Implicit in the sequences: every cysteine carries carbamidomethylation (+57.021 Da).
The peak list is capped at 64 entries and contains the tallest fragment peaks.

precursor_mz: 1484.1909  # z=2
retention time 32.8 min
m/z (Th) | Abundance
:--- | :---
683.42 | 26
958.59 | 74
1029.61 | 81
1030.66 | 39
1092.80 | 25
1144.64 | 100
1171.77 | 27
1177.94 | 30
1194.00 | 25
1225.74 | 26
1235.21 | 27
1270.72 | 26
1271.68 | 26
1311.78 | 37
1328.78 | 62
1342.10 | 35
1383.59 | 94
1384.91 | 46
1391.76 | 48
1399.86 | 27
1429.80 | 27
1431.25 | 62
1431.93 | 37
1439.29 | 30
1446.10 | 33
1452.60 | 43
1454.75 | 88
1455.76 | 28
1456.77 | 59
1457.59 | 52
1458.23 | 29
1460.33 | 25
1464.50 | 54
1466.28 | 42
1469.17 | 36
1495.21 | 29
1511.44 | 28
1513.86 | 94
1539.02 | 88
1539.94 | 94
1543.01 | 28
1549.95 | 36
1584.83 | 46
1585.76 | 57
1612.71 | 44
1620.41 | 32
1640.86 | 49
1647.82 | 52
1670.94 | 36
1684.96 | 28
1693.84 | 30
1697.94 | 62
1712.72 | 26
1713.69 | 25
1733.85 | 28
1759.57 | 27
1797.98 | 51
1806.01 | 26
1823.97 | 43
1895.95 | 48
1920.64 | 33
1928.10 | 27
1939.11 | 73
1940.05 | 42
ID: YNHTFDYTEVLAGGAAIDACDTPLPQK, 0.90
Modified residues: only the fixed ones
Formula: C131H195N33O44S
Cleavages seen: 10 of 26
From protein: 3-isopropylmalate dehydrogenase (leuB, A0AAC9QY65)
Species: Eubacterium limosum
Observed mass: 2966.367 Da
Fragment ions:
ion	m/z
y6	683.42
y8	958.59
y9	1029.61
y10	1144.64
y12	1328.78
y13	1399.86
y14	1456.77
y15	1513.86
y16	1584.83
y17	1697.94
b10	1270.72
b11	1383.59
b12	1454.75
b17	1823.97
b18	1939.11
b17-18	1806.01
y9 isotope	1030.66
b10 isotope	1271.68
b12 isotope	1455.76
y14 isotope	1457.59
b18 isotope	1940.05

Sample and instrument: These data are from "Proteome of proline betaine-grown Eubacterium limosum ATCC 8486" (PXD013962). Taxonomy: Eubacterium limosum. Recorded for this sample: strain: ATCC 8486; material: cells; medium: defined medium with 50 mM proline betaine; treatment: growth substrate proline betaine. The sample was digested using trypsin. Spectra were acquired on Orbitrap Fusion. Fragment masses are of low resolution, good to about 0.5 m/z.